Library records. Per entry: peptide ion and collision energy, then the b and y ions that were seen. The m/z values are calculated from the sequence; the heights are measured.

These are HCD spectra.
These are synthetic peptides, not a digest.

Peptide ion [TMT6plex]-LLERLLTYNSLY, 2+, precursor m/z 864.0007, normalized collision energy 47
182.081=2778[y1]  343.254=10000[b1]  456.338=9443[b2]  484.329=1389[b6++]  534.853=833[b7++]  585.381=8613[b3]
616.384=1111[b8++]  673.406=3611[b9++]  741.482=2500[b4]  967.650=833[b6]  1068.698=833[b7]  1142.620=1111[y9]
1231.761=1389[b8]  1345.804=1111[b9]

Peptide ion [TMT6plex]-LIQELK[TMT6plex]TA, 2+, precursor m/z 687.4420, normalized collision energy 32
343.254=10000[b1]  456.338=7300[b2]  548.361=2800[y3]  584.397=2700[b3]  592.394=9302[b6++]  642.918=5898[b7++]
661.445=3999[y4]  713.440=4099[b4]  790.487=2400[y5]  826.524=1899[b5]  918.546=4900[y6]  1031.630=5200[y7]

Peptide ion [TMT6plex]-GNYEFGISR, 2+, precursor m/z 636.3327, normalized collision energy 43
175.119=8101[y1]  262.151=1801[y2]  287.192=2100[b1]  375.235=400[y3]  401.235=4500[b2]  432.257=1600[y4]
564.298=4700[b3]  579.325=4700[y5]  693.341=10000[b4]  708.367=700[y6]  840.409=2800[b5]  871.431=800[y7]
897.430=5898[b6]  985.474=300[y8]  1010.514=500[b7]

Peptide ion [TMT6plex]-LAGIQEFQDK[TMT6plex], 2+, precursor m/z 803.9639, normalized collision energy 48
343.254=10000[b1]  376.276=6699[y1]  414.291=6001[b2]  471.313=8599[b3]  491.303=1100[y2]  584.397=2000[b4]
619.361=500[y3]  712.456=1300[b5]  766.430=400[y4]  841.498=600[b6]  895.472=200[y5]  988.567=100[b7]

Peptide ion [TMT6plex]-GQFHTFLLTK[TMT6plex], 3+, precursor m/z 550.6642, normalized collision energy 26
350.192=4199[b4++]  376.276=3301[y1]  400.716=8398[b5++]  415.250=400[b2]  474.250=7002[b6++]  476.307=300[y6++]
477.323=9800[y2]  530.792=10000[b7++]  562.319=1801[b3]  587.335=3000[b8++]  590.407=9902[y3]  637.858=500[b9++]
699.378=1700[b4]  703.492=5898[y4]  800.425=300[b5]  850.560=3401[y5]  947.494=100[b6]  951.608=1500[y6]
1060.578=100[b7]

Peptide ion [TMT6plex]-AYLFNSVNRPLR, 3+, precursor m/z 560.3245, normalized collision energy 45
175.119=6001[y1]  271.182=600[y4++]  288.203=400[y2]  301.207=5098[b1]  328.204=100[y5++]  377.738=100[y6++]
385.256=3201[y3]  421.254=200[y7++]  464.271=10000[b2]  478.275=200[y8++]  541.357=100[y4]  551.809=400[y9++]
577.355=7402[b3]  608.352=300[y10++]  647.859=100[b9++]  655.400=100[y5]  689.883=300[y11++]  724.423=2300[b4]
754.468=200[y6]  838.466=1200[b5]  841.500=200[y7]  925.498=400[b6]  955.543=200[y8]  1024.567=200[b7]
1102.612=300[y9]  1138.609=200[b8]  1215.696=100[y10]

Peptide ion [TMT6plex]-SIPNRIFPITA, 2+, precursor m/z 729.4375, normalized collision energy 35
191.103=4900[y2]  304.187=400[y3]  399.245=6802[b5++]  401.239=4600[y4]  430.286=7002[b2]  455.787=1899[b6++]
529.321=7500[b7++]  548.308=1500[y5]  577.848=10000[b8++]  634.390=8999[b9++]  641.382=900[b4]  684.914=5898[b10++]
797.483=1000[b5]  817.493=300[y7]  910.567=700[b6]  931.536=200[y8]  1028.589=3601[y9]  1057.636=3000[b7]
1267.772=1000[b9]

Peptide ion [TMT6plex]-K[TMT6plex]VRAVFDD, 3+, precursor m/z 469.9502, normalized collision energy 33
134.045=9005[y1]  249.072=10000[y2]  294.218=1000[b1++]  343.752=2001[b2++]  396.140=2001[y3]  421.802=2001[b3++]
506.855=6001[b5++]  580.389=7002[b6++]  637.903=10000[b7++]

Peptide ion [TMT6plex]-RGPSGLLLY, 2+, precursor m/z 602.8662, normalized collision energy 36
182.081=1400[y1]  295.165=1400[y2]  314.192=100[b4++]  342.703=1100[b5++]  386.271=500[b1]  399.245=5498[b6++]
443.293=200[b2]  455.787=10000[b7++]  512.329=3601[b8++]  521.333=1899[y4]  684.399=700[b5]  797.483=3000[b6]
910.567=3101[b7]  1023.651=400[b8]

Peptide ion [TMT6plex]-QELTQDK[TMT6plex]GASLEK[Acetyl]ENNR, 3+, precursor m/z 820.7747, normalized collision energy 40
175.119=6001[y1]  289.162=1500[y2]  358.229=6602[b1]  403.205=3999[y3]  487.271=10000[b2]  532.247=1700[y4]
600.355=4600[b3]  651.377=1100[b7++]  679.888=1200[b8++]  701.403=3201[b4]  702.353=5098[y5]  715.406=2100[b9++]
758.918=9600[y11++]  815.464=3000[b11++]  829.462=2100[b5]  831.396=1300[y6]  879.986=2200[b12++]  944.489=6602[b6]
1031.512=2200[y8]  1143.603=1700[b16++]  1159.570=4299[y10]

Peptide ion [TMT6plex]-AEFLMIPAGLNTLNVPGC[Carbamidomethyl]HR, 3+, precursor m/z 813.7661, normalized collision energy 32
175.119=1000[y1]  301.207=100[b1]  312.178=300[y2]  313.645=600[y5++]  430.250=400[b2]  472.209=100[y3]
476.743=200[y8++]  527.267=200[y9++]  529.230=500[y4]  577.318=1200[b3]  584.288=300[y10++]  626.283=9600[y5]
640.830=100[y11++]  669.341=200[y12++]  690.402=4399[b4]  704.859=100[y13++]  725.351=1600[y6]  753.386=1700[y14++]
809.928=200[y15++]  821.443=10000[b5]  839.394=4099[y7]  934.527=9902[b6]  952.478=1801[y8]  1053.526=1100[y9]
1102.617=600[b8]  1159.638=800[b9]  1167.569=1400[y10]  1272.722=400[b10]  1280.653=200[y11]  1337.674=400[y12]
1408.711=300[y13]  1505.764=900[y14]

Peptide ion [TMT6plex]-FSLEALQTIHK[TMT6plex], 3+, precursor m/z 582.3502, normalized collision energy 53
257.171=1899[y2++]  376.276=6299[y1]  377.239=2800[b1]  464.271=6201[b2]  513.335=3401[y2]  577.355=4399[b3]
626.419=400[y3]  706.397=10000[b4]  727.466=200[y4]  777.434=3701[b5]  890.518=400[b6]  1018.577=100[b7]

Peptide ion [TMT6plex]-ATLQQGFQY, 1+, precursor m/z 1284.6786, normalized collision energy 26
301.207=1300[b1]  310.140=200[y2]  402.255=2200[b2]  457.208=100[y3]  515.339=4299[b3]  642.288=700[y5]
643.398=9302[b4]  770.347=1000[y6]  771.456=10000[b5]  828.478=5898[b6]  883.431=400[y7]  975.546=9902[b7]
984.479=600[y8]

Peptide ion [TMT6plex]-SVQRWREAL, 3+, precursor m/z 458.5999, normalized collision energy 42
132.102=4199[y1]  203.139=1100[y2]  317.202=10000[b1]  350.719=3601[b4++]  415.735=300[y6++]  416.271=7002[b2]
443.758=1300[b5++]  479.764=400[y7++]  488.283=1500[y4]  521.809=200[b6++]  529.299=500[y8++]  544.329=1899[b3]
586.330=300[b7++]  674.362=3201[y5]  886.510=400[b5]